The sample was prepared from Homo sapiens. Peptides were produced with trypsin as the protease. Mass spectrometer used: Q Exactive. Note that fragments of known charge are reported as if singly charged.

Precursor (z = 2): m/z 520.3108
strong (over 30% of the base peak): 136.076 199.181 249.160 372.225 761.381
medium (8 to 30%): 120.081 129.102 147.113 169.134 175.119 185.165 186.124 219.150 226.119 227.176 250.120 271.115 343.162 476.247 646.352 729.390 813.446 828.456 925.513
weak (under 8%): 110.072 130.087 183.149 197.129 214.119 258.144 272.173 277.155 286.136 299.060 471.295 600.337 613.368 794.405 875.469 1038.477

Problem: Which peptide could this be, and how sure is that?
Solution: LLNVEVPQK [high, 99%]

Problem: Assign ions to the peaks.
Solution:
129.102 → y1-18
130.087 → y1-17
147.113 → y1
199.181 → a2
227.176 → b2
258.144 → y2-17
343.162 → int. NVE
372.225 → y3
471.295 → y4
600.337 → y5
813.446 → y7

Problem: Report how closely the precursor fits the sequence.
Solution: -0.3 ppm, based on a calculated m/z of 520.3109.

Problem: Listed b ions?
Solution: b2.

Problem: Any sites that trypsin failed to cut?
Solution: There are none.